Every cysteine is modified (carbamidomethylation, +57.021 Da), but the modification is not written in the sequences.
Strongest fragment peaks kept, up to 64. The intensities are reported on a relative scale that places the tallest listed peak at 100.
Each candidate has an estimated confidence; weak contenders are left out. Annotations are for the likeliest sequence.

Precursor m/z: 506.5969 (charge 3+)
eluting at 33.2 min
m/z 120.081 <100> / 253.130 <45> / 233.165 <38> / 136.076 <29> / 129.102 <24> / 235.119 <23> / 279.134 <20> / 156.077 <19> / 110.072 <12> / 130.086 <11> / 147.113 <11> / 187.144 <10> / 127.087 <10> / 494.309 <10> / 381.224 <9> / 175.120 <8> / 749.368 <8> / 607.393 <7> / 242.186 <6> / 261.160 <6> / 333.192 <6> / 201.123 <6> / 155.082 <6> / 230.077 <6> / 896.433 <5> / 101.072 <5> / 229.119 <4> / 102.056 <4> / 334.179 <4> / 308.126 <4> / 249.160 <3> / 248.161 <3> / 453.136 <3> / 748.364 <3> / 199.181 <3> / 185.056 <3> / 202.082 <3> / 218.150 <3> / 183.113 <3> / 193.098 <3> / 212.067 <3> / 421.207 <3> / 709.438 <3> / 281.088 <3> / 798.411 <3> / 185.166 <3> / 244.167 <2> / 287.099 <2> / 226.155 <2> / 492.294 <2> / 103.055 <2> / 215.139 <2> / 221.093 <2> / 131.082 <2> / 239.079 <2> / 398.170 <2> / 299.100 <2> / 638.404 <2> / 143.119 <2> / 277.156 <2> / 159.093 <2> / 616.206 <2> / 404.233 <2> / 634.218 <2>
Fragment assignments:
y1	156.08
y2	253.13
y3	381.22
y4	494.31
y5	607.39
b2	261.16
y2-H2O	235.12
a2	233.17
internal-GY-CO	193.10
internal-LD-CO	201.12
internal-GGS	202.08
internal-GY	221.09
internal-KP	226.16
internal-LD	229.12
internal-DN	230.08
internal-LK	242.19
internal-YI-CO	249.16
internal-YI	277.16
internal-DNG	287.10
internal-SGY	308.13
internal-GYI	334.18
internal-SGYI	421.21
imm(H)	110.07
imm(F)	120.08
imm(Y)	136.08
What it could be:
* FLDNGGSGYILKPH | good, 90%
Modifications: none; Calculated monoisotopic mass: 1516.7674 Da; Error: +0.9 ppm; Bonds covered: 6 of 13; Organism: Homo sapiens

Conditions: The sample was taken from Homo sapiens. Conditions of this sample: material: ejaculated spermatozoa. Precursors were fragmented using HCD.